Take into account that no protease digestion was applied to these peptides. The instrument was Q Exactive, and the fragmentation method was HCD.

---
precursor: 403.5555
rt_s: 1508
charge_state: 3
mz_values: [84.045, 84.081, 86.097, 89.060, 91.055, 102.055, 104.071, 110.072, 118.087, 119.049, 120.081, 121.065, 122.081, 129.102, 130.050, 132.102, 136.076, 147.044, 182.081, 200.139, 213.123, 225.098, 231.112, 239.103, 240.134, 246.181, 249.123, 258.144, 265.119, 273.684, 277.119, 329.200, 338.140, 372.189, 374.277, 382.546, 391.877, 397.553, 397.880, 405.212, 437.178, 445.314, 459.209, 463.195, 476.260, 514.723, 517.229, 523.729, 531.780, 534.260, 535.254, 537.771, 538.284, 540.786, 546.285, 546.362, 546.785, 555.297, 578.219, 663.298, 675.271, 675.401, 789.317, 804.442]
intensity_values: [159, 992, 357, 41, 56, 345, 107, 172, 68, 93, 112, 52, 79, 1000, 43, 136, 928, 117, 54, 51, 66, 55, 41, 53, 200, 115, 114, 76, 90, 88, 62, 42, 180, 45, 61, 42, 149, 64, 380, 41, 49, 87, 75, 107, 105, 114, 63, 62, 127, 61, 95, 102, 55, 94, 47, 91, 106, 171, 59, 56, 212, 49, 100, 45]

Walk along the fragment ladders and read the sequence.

Converting the precursor at m/z 403.5555 (3+) to neutral mass gives 1207.645 Da.

y series, reading in from the C-terminus, initial value water plus a proton (19.018):
y1 118.087: +99.069 = V
y2 246.181: +128.094 = K
y3 374.277: +128.096 = K
y4 445.314: +71.037 = A
y5 546.362: +101.048 = T
y6 675.401: +129.039 = E
y7 804.442: +129.041 = E
How far from the last y ion to MH+? 404.21 = a gap of unknown composition

b ladder as read from the N-terminus, with a proton (1.007) as the base:
b2 258.144: +257.137 = a gap (could be E + K, or R + T, in either order)
b3 405.212: +147.068 = F
b4 534.260: +129.048 = E
b5 663.298: +129.038 = E

Together the steps give <gap 257.137>FEETAKKV, with each open stretch written as its mass.

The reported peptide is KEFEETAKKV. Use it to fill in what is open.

KE accounts for the 257.137 gap (calc. 257.138).
Whole peptide: calculated 1207.645 Da, measured 1207.645.

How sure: 0.99
Assignments:
84.081  K-NH3 immonium
397.880  prec-NH3^3+
102.055  E immonium
240.134  b2-H2O
84.045  E-H2O immonium
531.780  y9-H2O^2+
246.181  y2
120.081  F immonium
476.260  y8^2+
537.771  b9-NH3^2+
540.786  y9^2+
546.362  y5
273.684  y5^2+
445.314  y4
258.144  b2
118.087  y1
397.553  prec-H2O^3+
517.229  b4-NH3
374.277  y3
534.260  b4
663.298  b5
121.065  b2-NH3^2+
675.401  y6
546.285  b9^2+
804.442  y7
329.200  y6-H2O^2+
405.212  b3
Probable co-eluting peptide: YEKNPDSHGY [z=3] - y1 182.081, y2 239.103, y4 463.195, b4 535.254, y5 578.219, y6 675.271, y7 789.317